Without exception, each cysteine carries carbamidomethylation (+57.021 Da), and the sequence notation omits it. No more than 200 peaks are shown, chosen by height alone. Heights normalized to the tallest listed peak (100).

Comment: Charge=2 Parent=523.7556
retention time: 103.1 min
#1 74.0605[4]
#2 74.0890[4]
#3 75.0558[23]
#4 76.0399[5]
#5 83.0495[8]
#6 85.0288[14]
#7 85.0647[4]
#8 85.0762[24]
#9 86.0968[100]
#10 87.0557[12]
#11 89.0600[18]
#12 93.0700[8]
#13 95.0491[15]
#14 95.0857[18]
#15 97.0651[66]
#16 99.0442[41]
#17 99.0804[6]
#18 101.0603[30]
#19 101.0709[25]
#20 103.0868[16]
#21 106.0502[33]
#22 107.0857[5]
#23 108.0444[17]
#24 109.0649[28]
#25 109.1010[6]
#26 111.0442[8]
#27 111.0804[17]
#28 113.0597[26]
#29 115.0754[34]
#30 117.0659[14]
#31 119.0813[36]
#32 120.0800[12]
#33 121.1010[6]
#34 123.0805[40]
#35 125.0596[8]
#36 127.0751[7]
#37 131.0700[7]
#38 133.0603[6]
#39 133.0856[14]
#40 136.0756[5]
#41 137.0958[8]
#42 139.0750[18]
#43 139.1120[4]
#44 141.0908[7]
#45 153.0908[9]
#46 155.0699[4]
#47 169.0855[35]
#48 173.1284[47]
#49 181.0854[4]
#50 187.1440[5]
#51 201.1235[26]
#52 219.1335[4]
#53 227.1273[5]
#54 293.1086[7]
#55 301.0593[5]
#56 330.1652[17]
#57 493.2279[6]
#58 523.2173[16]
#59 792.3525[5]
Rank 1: SLEYFSTLS
Probability correct: 99%
Monoisotopic mass: 1045.4968 Da
Error: -0.1 ppm
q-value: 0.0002
Protein: Peroxiredoxin (CHLRE_02g114600v5, A8I2V3)
Residues: 190-198
Explained peaks: 86.0968 immonium L/I, 173.1284 a2, 106.0502 y1, 201.1235 b2, 330.1652 b3, 120.0800 immonium F, 493.2279 b4, 136.0756 immonium Y, 74.0605 immonium T, 219.1335 y2

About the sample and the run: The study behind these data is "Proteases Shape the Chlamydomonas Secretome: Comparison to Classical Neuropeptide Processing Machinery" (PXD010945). Sample from Chlamydomonas reinhardtii. Recorded for this sample: material: soluble secretome of mating gametes; extract: SDS-PAGE gel slice, tryptic digest. Protein cleavage by trypsin. MS instrument: Orbitrap Fusion.